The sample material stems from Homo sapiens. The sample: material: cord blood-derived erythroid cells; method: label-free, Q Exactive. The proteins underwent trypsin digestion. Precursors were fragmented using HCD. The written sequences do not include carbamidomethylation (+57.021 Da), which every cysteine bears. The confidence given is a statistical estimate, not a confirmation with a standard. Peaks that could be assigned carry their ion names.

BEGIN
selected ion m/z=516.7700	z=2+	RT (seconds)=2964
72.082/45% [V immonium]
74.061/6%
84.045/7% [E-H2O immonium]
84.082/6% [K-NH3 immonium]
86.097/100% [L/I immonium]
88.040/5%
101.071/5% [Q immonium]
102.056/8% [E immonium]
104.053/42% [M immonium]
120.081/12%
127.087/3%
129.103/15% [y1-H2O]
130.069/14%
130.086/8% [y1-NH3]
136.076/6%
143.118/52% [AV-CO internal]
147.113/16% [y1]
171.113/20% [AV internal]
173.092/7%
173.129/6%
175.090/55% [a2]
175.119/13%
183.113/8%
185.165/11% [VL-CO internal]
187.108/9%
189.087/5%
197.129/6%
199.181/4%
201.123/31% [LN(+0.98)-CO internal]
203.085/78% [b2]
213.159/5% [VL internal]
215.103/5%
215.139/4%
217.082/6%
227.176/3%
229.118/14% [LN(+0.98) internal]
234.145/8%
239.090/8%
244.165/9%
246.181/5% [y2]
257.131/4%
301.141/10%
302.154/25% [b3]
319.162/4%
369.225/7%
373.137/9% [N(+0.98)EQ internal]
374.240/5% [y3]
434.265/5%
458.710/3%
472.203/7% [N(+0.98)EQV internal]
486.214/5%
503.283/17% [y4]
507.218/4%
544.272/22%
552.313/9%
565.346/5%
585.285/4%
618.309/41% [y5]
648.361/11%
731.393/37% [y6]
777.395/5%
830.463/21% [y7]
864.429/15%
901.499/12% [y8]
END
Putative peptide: MAVLN(+0.98)EQVK
ID confidence: good
Modifications: deamidation on N5
Monoisotopic mass: 1031.5321 Da
Mass error: -6.5 ppm
Intensity explained: 73%
Protein match: Nuclear autoantigenic sperm protein (NASP, P49321)
Location: 618-626
Protein's organism: Homo sapiens
Observed mass: 1031.525 Da
Order taken from the database: none